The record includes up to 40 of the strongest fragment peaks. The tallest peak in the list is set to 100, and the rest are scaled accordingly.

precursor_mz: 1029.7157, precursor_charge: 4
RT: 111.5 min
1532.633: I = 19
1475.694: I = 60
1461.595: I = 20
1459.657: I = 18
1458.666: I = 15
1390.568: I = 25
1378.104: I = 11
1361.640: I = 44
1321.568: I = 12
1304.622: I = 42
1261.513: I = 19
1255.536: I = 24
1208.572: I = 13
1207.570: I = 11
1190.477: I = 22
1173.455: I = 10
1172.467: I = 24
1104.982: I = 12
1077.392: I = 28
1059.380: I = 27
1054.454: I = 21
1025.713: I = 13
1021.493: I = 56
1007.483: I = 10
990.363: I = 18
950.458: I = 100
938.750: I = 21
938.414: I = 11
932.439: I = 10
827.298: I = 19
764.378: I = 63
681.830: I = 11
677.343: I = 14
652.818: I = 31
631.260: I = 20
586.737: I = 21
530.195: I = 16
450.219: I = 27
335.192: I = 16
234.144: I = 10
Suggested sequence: none found

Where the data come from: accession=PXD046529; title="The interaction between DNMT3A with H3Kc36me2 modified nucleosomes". Sampled organism(s): Homo sapiens. Conditions of this sample: material: recombinant DNMT3A1 (1-427) in complex with H3Kc36me2 nucleosomes; treatment: EDC/sulfo-NHS cross-linking; extract: gel bands above DNMT3A1 1-427, tryptic digest. Protease: trypsin. Run on Orbitrap Fusion Lumos.